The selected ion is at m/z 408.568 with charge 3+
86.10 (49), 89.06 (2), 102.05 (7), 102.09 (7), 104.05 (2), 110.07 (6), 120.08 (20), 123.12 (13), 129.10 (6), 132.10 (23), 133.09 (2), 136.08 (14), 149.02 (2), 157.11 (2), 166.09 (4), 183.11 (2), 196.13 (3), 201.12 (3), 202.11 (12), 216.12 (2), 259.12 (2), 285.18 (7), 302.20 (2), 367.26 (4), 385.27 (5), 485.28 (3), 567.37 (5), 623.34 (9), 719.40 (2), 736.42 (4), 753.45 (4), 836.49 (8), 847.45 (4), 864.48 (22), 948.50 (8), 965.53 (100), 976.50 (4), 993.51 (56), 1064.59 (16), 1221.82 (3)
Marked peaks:
  132.10 y1
  623.34 b4
  736.42 b5
  864.48 b6
  719.40 b5-NH3
  847.45 b6-NH3
  976.50 b7-NH3
  836.49 a6
  86.10 Imm-L/I
  102.05 Imm-E
  120.08 Imm-F
  136.08 Imm-Y
Likeliest peptide: RYFRIQEVL - confident
Modified residues: none
Calculated mass: 1222.6822 Da
Matched intensity: 37%
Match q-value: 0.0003
Protein: Large ribosomal subunit protein bL20m (MRPL20, Q9BYC9)
Protein positions: 17-25
Neutral mass: 1222.682 Da
Residues whose order the peaks leave open: R1-R4, E7-V8

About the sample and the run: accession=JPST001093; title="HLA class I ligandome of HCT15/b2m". The analysed material came from Homo sapiens. No protease step here; the peptides were measured undigested. The instrument in this experiment was Q Exactive.